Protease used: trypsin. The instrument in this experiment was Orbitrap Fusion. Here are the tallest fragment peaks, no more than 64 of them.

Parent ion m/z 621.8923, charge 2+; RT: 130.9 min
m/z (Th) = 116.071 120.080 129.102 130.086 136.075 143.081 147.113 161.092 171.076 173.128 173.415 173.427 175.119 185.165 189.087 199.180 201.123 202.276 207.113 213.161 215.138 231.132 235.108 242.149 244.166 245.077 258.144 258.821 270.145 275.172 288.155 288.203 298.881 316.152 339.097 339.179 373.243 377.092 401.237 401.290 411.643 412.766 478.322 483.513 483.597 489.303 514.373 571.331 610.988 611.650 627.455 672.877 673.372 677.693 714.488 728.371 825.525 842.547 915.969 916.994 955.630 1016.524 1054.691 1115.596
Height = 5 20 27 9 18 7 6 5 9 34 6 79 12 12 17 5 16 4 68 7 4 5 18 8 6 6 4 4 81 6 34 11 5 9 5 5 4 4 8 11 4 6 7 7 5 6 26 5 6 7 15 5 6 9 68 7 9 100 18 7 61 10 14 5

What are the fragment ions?
175.119 y1, 288.203 y2, 401.290 y3, 514.373 y4, 627.455 y5, 714.488 y6, 842.547 y7, 955.630 y8, 478.322 y8^2+, 1054.691 y9, 189.087 b2, 288.155 b3, 401.237 b4, 825.525 y7-17, 171.076 b2-18, 270.145 b3-18, 161.092 a2, 373.243 a4, 173.128 int(TV-28), 185.165 int(VI-28), 201.123 int(TV), 213.161 int(VI), 242.149 int(IQ)

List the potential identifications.
STVIQSILLLR
Confidence in the match: 0.99
Runners-up: none found